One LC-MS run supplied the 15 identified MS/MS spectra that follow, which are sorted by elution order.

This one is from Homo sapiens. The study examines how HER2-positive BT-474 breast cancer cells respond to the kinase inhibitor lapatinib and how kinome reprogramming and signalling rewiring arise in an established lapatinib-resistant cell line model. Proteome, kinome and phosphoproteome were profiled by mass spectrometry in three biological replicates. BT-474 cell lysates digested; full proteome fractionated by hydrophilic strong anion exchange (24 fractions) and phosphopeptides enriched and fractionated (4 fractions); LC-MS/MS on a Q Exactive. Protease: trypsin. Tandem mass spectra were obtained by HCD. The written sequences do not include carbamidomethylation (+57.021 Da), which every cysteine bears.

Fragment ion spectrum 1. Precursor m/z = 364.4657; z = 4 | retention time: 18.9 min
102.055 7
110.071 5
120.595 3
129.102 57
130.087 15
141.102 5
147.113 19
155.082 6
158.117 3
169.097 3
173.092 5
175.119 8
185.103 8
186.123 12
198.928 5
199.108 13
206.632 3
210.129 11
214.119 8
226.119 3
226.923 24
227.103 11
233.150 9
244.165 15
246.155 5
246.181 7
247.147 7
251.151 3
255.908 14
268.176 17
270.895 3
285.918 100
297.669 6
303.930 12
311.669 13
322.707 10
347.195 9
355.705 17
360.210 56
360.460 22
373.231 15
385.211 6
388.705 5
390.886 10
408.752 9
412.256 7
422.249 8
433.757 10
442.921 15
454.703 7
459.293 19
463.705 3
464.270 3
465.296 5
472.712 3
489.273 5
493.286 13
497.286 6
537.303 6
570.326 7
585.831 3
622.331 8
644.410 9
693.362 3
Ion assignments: {"129.102": "y1-18", "360.210": "p-17^4", "360.460": "p-17^4 isotope", "147.113": "y1", "459.293": "y4", "268.176": "b2-17", "355.705": "b7^2", "442.921": "y13^3", "373.231": "y7^2", "130.087": "y1-17", "493.286": "b5-17", "311.669": "b6-17^2", "390.886": "y12^3", "322.707": "y6^2", "644.410": "y6", "408.752": "y8^2", "422.249": "b4-17", "622.331": "b6-17", "247.147": "b5-17^2", "246.181": "y2", "102.055": "immonium E", "537.303": "y11^2", "585.831": "y12^2", "693.362": "b7-17", "226.119": "internal-PGA", "464.270": "y9-18^2"}
Proposed sequence: KRPGAEATGKVNVK
Reliability: 99%
Elemental formula: C62H111N21O19; Backbone bonds with an ion: 9 of 13; Protein: Ephrin type-B receptor 4 (EPHB4, P54760); Residues: 149-162

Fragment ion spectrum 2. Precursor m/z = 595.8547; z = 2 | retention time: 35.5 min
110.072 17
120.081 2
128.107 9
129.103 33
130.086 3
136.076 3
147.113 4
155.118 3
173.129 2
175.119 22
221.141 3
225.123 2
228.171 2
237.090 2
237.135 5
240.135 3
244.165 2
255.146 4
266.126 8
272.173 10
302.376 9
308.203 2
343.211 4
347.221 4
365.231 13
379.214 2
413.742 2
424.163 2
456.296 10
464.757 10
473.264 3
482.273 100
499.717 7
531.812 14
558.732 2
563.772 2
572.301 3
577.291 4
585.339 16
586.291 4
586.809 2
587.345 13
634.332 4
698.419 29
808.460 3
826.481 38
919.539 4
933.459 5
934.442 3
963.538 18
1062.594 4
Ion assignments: {"482.273": "y8^2", "826.481": "y7", "698.419": "y6", "175.119": "y1", "963.538": "y8", "110.072": "immonium H", "585.339": "y5", "531.812": "y9^2", "365.231": "b3", "587.345": "p-17^2", "272.173": "y2", "456.296": "y4", "266.126": "internal-HQ", "237.135": "internal-VH", "347.221": "b3-18", "343.211": "y3", "919.539": "b8", "255.146": "y2-17", "1062.594": "y9", "808.460": "y7-18", "473.264": "y8-18^2", "413.742": "y7^2", "228.171": "b2"}
Proposed sequence: KVHQIELAPR
Reliability: 99%
Elemental formula: C53H91N17O14; Backbone bonds with an ion: 9 of 9; Protein: Serine/threonine-protein kinase MRCK beta (CDC42BPB, Q9Y5S2); Residues: 1280-1289

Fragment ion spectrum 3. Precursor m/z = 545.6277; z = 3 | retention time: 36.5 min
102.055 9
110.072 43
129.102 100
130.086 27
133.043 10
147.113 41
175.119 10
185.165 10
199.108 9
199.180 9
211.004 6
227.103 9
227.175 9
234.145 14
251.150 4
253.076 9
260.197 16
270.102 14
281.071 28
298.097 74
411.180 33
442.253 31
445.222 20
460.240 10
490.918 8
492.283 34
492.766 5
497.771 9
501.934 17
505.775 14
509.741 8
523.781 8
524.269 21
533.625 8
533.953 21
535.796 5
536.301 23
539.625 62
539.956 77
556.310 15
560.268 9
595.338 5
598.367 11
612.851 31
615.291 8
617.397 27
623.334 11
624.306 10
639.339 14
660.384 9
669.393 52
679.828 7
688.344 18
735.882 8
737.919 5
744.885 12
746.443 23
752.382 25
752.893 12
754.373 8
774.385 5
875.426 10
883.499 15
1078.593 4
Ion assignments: {"129.102": "y1-18", "539.956": "p-17^3", "298.097": "b2", "539.625": "p-18^3", "669.393": "y11^2", "110.072": "immonium H", "147.113": "y1", "492.283": "y12^3", "411.180": "b3", "612.851": "y10^2", "442.253": "y7^2", "130.086": "y1-17", "617.397": "y5", "752.382": "b6", "746.443": "y6", "524.269": "b4", "445.222": "b7^2", "688.344": "b11^2", "260.197": "y2", "556.310": "y9^2", "883.499": "y7", "270.102": "a2", "744.885": "b12^2", "623.334": "b5", "133.043": "a1", "497.771": "y8-18^2", "102.055": "immonium E", "199.180": "internal-LL-28", "660.384": "y11-18^2", "560.268": "b9^2", "227.175": "internal-LL", "509.741": "b8^2", "615.291": "b10-18^2", "735.882": "b12-18^2", "679.828": "b11-17^2", "595.338": "a5", "737.919": "y12^2", "251.150": "internal-HL"}
Proposed sequence: CHLLVEHETQKLK
Reliability: 99%
Elemental formula: C71H119N21O21S; Backbone bonds with an ion: 11 of 12

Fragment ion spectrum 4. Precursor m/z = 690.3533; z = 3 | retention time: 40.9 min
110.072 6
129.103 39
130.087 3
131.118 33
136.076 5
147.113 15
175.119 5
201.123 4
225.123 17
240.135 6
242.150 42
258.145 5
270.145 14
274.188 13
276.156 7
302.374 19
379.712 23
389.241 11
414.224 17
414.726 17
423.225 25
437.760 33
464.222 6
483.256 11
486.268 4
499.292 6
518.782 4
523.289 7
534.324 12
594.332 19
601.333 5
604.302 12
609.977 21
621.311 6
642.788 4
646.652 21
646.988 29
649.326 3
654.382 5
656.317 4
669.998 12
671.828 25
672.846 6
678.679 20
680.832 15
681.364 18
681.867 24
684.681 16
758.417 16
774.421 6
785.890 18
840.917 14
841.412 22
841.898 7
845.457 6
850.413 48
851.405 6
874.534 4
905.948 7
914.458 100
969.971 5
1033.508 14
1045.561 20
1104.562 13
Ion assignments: {"914.458": "y16^2", "850.413": "y15^2", "242.150": "b2", "129.103": "y1-18", "671.828": "y12^2", "841.412": "y15-18^2", "609.977": "y16^3", "785.890": "y14^2", "414.726": "b7^2", "225.123": "b2-17", "684.681": "p-17^3", "147.113": "y1", "840.917": "b15^2", "1033.508": "y9", "1104.562": "y10", "389.241": "y3", "483.256": "b8^2", "905.948": "y16-17^2", "841.898": "y15-17^2", "276.156": "y2", "110.072": "immonium H", "621.311": "y11^2", "499.292": "b4", "258.145": "y2-18", "969.971": "y17-17^2", "518.782": "b9^2", "201.123": "internal-SI", "130.087": "y1-17"}
Proposed sequence: LQKEVETHANNSSIELEK
Reliability: 99%
Elemental formula: C87H145N25O33; Backbone bonds with an ion: 10 of 17; Protein: Serine/threonine-protein kinase TAO3 (TAOK3, Q9H2K8); Residues: 493-510

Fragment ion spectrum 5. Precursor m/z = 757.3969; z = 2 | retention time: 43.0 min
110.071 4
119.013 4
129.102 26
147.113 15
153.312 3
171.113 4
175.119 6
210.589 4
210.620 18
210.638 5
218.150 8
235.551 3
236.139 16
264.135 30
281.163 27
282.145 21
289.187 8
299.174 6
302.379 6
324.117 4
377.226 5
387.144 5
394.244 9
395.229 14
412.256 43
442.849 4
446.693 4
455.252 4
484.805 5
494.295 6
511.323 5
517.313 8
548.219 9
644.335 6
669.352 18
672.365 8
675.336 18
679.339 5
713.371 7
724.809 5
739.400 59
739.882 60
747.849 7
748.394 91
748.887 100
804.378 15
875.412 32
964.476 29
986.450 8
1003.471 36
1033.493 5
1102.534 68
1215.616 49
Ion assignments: {"748.887": "p-17^2", "748.394": "p-18^2", "1102.534": "y11", "1215.616": "y12", "412.256": "b3", "1003.471": "y10", "875.412": "y9", "281.163": "b2-18", "129.102": "y1-18", "282.145": "b2-17", "675.336": "y7", "147.113": "y1", "804.378": "y8", "395.229": "b3-17", "394.244": "b3-18", "289.187": "y3", "986.450": "y10-17", "672.365": "y13^2", "218.150": "y2", "299.174": "b2", "494.295": "b4-17", "511.323": "b4"}
Proposed sequence: [Acetyl]-QKIVQAEGEAEAAK
Reliability: 99%
Elemental formula: C64H108N18O24; Backbone bonds with an ion: 10 of 13; Protein: Prohibitin-2 (PHB2, Q99623); Residues: 223-236

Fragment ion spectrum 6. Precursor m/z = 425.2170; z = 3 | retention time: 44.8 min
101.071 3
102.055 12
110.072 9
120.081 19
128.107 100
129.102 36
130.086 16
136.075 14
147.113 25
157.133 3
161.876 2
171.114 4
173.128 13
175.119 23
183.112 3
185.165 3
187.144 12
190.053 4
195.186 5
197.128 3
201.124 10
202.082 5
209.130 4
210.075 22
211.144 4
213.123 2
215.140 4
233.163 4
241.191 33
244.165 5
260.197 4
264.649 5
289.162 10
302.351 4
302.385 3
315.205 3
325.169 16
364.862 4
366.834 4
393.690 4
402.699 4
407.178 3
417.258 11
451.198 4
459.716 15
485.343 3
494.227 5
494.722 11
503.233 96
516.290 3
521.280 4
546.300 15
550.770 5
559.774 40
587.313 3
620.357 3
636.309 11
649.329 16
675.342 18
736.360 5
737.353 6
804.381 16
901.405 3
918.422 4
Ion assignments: {"128.107": "a1", "503.233": "y8^2", "559.774": "y9^2", "241.191": "a2", "175.119": "y1", "675.342": "y5", "804.381": "y6", "459.716": "y7^2", "546.300": "y4", "173.128": "internal-LS-28", "102.055": "immonium E", "494.722": "y8-17^2", "417.258": "y3", "289.162": "y2", "201.124": "internal-LS", "202.082": "internal-SN", "494.227": "y8-18^2", "550.770": "y9-18^2", "264.649": "y4-18^2", "209.130": "y3^2", "402.699": "y6^2", "393.690": "y6-18^2", "451.198": "y7-17^2", "918.422": "y7", "183.112": "internal-LS-18", "901.405": "y7-17"}
Proposed sequence: [Acetyl]-LLSNEEEKNR
Reliability: 99%
Elemental formula: C52H88N16O21; Backbone bonds with an ion: 9 of 9; Protein: Cyclin-G-associated kinase (GAK, O14976); Residues: 71-80

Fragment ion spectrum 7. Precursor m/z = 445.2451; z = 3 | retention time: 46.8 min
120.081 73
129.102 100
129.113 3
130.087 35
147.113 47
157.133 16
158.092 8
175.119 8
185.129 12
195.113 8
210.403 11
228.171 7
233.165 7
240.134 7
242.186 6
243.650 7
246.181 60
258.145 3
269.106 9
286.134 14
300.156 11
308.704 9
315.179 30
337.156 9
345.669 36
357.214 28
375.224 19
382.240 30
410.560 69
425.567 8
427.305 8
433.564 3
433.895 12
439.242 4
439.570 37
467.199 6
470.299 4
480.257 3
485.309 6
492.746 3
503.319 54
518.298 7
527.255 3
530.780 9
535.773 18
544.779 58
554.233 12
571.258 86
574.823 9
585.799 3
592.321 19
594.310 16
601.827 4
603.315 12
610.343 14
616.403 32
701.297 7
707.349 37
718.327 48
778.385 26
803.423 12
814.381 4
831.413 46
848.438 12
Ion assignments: {"129.102": "y1-18", "571.258": "b5", "120.081": "immonium F", "246.181": "y2", "544.779": "b9^2", "503.319": "y4", "718.327": "b6", "147.113": "y1", "831.413": "b7", "439.570": "p-17^3", "130.087": "y1-17", "616.403": "y5", "382.240": "y6^2", "357.214": "y3-18", "375.224": "y3", "535.773": "b9-18^2", "594.310": "b10^2", "610.343": "y10^2", "286.134": "b5^2", "554.233": "b5-17", "308.704": "y5^2", "574.823": "y9^2", "158.092": "a2", "518.298": "internal-FLKE", "243.650": "y4-17^2", "240.134": "internal-KE-18", "228.171": "y2-18", "701.297": "b6-17", "485.309": "y4-18", "242.186": "internal-LK", "470.299": "internal-LKEV", "439.242": "p-18^3", "814.381": "b7-17", "601.827": "y10-17^2", "480.257": "b8^2", "129.113": "immonium R", "585.799": "b10-17^2", "258.145": "internal-KE"}
Proposed sequence: NARNDFLKEVK
Reliability: 99%
Elemental formula: C58H96N18O18; Backbone bonds with an ion: 8 of 10; Protein: Epithelial discoidin domain-containing receptor 1 (DDR1, Q08345); Residues: 664-674

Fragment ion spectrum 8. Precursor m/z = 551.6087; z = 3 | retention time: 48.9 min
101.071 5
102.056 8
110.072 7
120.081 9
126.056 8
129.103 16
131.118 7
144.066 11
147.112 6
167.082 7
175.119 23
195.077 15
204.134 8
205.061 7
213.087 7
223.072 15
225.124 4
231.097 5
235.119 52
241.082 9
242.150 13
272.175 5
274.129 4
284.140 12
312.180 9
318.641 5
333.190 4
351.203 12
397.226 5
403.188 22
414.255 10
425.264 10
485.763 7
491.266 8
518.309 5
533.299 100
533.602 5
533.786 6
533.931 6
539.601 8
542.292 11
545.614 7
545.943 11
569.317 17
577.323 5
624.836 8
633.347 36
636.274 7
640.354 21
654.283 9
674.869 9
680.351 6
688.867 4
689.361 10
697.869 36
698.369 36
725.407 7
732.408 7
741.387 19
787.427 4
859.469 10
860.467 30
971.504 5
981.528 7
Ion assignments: {"698.369": "y11^2 isotope", "697.869": "y11^2", "633.347": "y10^2", "175.119": "y1", "640.354": "y5", "741.387": "y12^2", "569.317": "y9^2", "144.066": "a1", "689.361": "y11-17^2", "425.264": "y3", "120.081": "immonium F", "654.283": "b5-18", "241.082": "b2-18", "312.180": "y2", "491.266": "y8^2", "624.836": "y10-17^2", "102.056": "immonium E", "110.072": "immonium H", "981.528": "y8", "231.097": "a2", "101.071": "immonium Q", "787.427": "y6", "688.867": "y11-18^2"}
Proposed sequence: [Acetyl]-ESEQRPPFSQLHR
Reliability: 99%
Elemental formula: C71H109N23O23; Backbone bonds with an ion: 10 of 12; Protein: Epithelial discoidin domain-containing receptor 1 (DDR1, Q08345); Residues: 891-903

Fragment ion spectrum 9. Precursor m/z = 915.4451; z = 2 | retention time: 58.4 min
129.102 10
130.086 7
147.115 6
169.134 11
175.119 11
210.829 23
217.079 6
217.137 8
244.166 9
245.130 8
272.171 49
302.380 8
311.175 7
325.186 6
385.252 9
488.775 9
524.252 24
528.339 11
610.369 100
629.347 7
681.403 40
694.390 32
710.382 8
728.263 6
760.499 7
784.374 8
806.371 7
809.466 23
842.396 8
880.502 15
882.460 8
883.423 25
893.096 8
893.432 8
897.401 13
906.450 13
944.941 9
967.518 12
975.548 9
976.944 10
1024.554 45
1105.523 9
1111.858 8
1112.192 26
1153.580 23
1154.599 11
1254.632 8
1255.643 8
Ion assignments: {"610.369": "y5", "272.171": "y2", "1024.554": "y10", "681.403": "y6", "1153.580": "y11", "809.466": "y7", "880.502": "y8", "906.450": "p-17^2", "967.518": "y9", "175.119": "y1", "385.252": "y3", "1255.643": "y12 isotope", "217.137": "a2", "1254.632": "y12", "784.374": "y15-17^2", "245.130": "b2"}
Proposed sequence: LMSENTEGSAQAPQLPR selected as M+1
Reliability: 85%
Alternatives: anything else - 15%
Elemental formula: C75H125N23O28S; Backbone bonds with an ion: 12 of 16; Protein: Mitogen-activated protein kinase kinase kinase kinase 5 (MAP4K5, Q9Y4K4); Residues: 455-471

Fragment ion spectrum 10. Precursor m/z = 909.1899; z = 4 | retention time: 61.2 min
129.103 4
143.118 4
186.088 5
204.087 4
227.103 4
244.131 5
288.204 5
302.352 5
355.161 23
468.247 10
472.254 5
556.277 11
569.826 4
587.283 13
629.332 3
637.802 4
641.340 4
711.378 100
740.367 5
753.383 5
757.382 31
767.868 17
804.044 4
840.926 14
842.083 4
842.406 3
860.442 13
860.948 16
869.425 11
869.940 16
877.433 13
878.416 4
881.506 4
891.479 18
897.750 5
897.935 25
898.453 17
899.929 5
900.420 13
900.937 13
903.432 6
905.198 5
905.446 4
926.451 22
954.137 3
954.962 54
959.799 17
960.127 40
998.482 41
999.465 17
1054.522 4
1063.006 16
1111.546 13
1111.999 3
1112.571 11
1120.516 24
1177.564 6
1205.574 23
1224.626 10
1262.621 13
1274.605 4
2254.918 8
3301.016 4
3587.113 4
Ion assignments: {"711.378": "y14^2", "954.962": "y21^2", "998.482": "y22^2", "960.127": "y30^3 isotope", "757.382": "b8", "897.935": "y19^2", "1120.516": "y24^2", "355.161": "internal-PEQ", "1205.574": "y26^2", "926.451": "y20^2", "959.799": "y30^3", "1063.006": "y23^2", "840.926": "y17^2", "1111.546": "b11", "556.277": "b11^2", "869.425": "y18^2", "1224.626": "b12", "468.247": "internal-PEQI", "288.204": "y2", "740.367": "b8-17", "244.131": "internal-DK", "569.826": "y11^2", "227.103": "internal-PE", "804.044": "y26^3", "143.118": "a2", "1111.999": "y24-17^2", "629.332": "b6"}
Proposed sequence: GIDKTNGAPEQIGLDESGGGGGSDPGEAPTRAAPGELR
Reliability: 90%
Elemental formula: C149H241N47O59; Backbone bonds with an ion: 15 of 37; Protein: Cyclin-dependent kinase 16 (CDK16, Q00536); Residues: 20-57

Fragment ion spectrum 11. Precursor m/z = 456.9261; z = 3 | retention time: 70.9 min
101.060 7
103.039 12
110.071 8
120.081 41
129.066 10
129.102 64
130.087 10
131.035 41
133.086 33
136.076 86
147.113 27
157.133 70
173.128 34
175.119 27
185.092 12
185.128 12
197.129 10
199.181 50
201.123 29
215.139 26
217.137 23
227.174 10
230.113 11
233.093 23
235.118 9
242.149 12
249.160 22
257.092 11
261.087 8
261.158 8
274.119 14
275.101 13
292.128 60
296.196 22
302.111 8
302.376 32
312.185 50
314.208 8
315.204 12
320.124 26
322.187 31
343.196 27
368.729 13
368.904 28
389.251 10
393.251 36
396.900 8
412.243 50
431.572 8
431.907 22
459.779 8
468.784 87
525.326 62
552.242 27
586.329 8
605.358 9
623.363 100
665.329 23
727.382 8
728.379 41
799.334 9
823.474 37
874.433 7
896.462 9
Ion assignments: {"623.363": "y5", "468.784": "y8^2", "136.076": "immonium Y", "129.102": "y1-18", "525.326": "y9^2", "292.128": "a2", "312.185": "y5^2", "412.243": "y7^2", "823.474": "y7", "147.113": "y1", "320.124": "b2", "296.196": "internal-LLS-18", "368.729": "y6^2", "129.066": "a1", "130.087": "y1-17", "389.251": "y3", "261.158": "y2", "314.208": "internal-LLS", "459.779": "y8-18^2", "302.111": "b2-18", "110.071": "immonium H"}
Proposed sequence: [Acetyl]-NYLLSLPHKNK
Reliability: 99%
Elemental formula: C63H101N17O17; Backbone bonds with an ion: 8 of 10; Protein: Mitogen-activated protein kinase 1 (MAPK1, P28482); Residues: 262-272

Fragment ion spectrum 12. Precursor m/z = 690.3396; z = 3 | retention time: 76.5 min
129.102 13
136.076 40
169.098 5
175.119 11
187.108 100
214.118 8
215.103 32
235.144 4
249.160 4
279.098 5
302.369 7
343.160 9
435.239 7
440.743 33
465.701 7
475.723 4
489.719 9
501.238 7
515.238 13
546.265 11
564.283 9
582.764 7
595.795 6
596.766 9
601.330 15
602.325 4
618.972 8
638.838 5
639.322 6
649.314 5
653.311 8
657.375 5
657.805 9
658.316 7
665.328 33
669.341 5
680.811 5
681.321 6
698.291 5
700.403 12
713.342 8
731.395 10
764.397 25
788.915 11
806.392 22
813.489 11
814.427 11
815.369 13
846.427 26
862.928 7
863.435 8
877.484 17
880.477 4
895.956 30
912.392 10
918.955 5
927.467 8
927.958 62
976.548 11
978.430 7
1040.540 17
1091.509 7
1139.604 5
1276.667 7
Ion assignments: {"187.108": "a2", "927.958": "y15^2", "136.076": "immonium Y", "665.328": "y5", "215.103": "b2", "895.956": "y15-64^2", "846.427": "y14^2", "764.397": "y6", "877.484": "y7", "1040.540": "y8", "601.330": "y5-64", "515.238": "b9^2", "700.403": "y6-64", "788.915": "y13^2", "546.265": "y4-18", "976.548": "y8-64", "175.119": "y1", "814.427": "y14-64^2", "731.395": "y12^2", "912.392": "b8-18", "564.283": "y4", "596.766": "b10^2", "653.311": "b11^2", "618.972": "y15^3", "465.701": "b8^2", "1276.667": "y10", "435.239": "y3", "918.955": "y15-18^2", "1139.604": "y9", "638.838": "y10^2", "279.098": "internal-YD"}
Proposed sequence: DVYDDGKHVYLVTELM[Oxidation]R
Reliability: 99%
Elemental formula: C91H141N23O30S; Backbone bonds with an ion: 13 of 16; Protein: Ribosomal protein S6 kinase alpha-1 (RPS6KA1, Q15418); Residues: 477-493

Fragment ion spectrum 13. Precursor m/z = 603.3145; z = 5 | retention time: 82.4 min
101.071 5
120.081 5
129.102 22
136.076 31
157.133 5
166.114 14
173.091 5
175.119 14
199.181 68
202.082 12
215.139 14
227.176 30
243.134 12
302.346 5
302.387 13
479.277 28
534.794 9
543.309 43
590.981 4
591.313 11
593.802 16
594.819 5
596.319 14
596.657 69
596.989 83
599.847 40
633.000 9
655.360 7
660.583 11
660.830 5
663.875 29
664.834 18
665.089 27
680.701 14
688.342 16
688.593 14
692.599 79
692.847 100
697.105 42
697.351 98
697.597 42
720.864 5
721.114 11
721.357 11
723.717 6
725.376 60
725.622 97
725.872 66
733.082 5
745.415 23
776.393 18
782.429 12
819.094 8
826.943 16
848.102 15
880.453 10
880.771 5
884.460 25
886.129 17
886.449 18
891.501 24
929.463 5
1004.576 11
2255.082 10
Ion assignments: {"199.181": "a2", "543.309": "y9^2", "599.847": "y10^2", "136.076": "immonium Y", "227.176": "b2", "663.875": "y11^2", "479.277": "y8^2", "884.460": "y14^2", "745.415": "y12^2", "776.393": "y19^3", "886.129": "y22^3", "826.943": "y13^2", "848.102": "y21^3", "175.119": "y1", "166.114": "y2^2", "534.794": "y9-17^2", "819.094": "y20^3", "655.360": "y11-17^2", "101.071": "immonium Q"}
Proposed sequence: ILENSKSQTDKDYYQLQAILEAERR selected as M+1
Reliability: 90%
Elemental formula: C130H211N37O45; Backbone bonds with an ion: 14 of 24; Protein: Rho-associated protein kinase 1 (ROCK1, Q13464); Residues: 591-615

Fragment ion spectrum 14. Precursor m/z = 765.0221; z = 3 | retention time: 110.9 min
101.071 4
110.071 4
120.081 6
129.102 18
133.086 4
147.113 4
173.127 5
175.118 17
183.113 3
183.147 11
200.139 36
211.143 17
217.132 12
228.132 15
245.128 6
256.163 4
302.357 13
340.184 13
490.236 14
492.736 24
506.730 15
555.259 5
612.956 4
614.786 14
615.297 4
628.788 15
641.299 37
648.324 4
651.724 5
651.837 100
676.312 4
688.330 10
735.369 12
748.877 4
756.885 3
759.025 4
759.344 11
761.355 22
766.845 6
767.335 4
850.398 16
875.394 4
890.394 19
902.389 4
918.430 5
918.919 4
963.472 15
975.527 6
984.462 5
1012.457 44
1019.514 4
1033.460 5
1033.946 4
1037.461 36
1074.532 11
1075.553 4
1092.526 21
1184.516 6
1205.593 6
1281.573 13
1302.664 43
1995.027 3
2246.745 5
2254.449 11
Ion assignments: {"1012.457": "b9", "641.299": "y10^2", "200.139": "a3", "1037.461": "y8", "761.355": "b7", "890.394": "y7", "175.118": "y1", "628.788": "b11^2", "506.730": "b9^2", "228.132": "b3", "490.236": "y3", "1281.573": "y10", "217.132": "internal-PF-28", "759.344": "p-17^3", "120.081": "immonium F", "1184.516": "y9", "245.128": "internal-PF", "766.845": "b13^2", "918.430": "y14^2", "555.259": "b10^2", "984.462": "a9", "1033.460": "y16^2", "902.389": "b16^2", "110.071": "immonium H", "875.394": "b8"}
Proposed sequence: GGLDDFRNHPFFEGVDWER
Reliability: 99%
Elemental formula: C104H141N29O31; Backbone bonds with an ion: 11 of 18; Protein: Serine/threonine-protein kinase MRCK gamma (CDC42BPG, Q6DT37); Residues: 326-344

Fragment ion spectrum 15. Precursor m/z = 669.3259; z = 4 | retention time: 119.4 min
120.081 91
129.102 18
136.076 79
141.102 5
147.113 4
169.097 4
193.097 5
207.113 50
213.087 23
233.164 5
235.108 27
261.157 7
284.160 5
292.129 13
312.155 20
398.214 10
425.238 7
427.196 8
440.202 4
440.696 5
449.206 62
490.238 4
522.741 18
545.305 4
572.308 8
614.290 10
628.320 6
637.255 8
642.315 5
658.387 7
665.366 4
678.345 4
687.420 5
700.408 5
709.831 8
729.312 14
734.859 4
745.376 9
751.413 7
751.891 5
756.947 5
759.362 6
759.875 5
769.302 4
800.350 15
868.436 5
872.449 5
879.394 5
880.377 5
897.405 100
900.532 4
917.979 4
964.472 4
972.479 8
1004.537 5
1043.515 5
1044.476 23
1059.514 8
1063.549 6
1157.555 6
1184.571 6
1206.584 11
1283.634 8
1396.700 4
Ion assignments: {"897.405": "y8", "120.081": "immonium F", "136.076": "immonium Y", "449.206": "y8^2", "207.113": "a2", "235.108": "b2", "1044.476": "y9", "213.087": "internal-PD", "312.155": "internal-PDV", "129.102": "y1-18", "522.741": "y9^2", "800.350": "y7", "729.312": "y6", "292.129": "b3", "1206.584": "b10", "614.290": "y5", "398.214": "y3", "637.255": "internal-PADSEH", "709.831": "b12^2", "572.308": "internal-PDVLF", "1059.514": "b9", "425.238": "internal-PDVL", "261.157": "y2", "759.362": "b13^2", "1157.555": "y10", "880.377": "y8-17", "879.394": "y8-18", "141.102": "internal-PA-28", "440.696": "y8-17^2", "734.859": "y13^2", "440.202": "y8-18^2", "147.113": "y1", "169.097": "internal-PA", "490.238": "y13^3"}
Proposed sequence: YAGYSFEKLFPDVLFPADSEHNK
Reliability: 99%
Elemental formula: C126H176N28O37; Backbone bonds with an ion: 14 of 22; Protein: Mitogen-activated protein kinase 8 (MAPK8, P45983); Residues: 266-288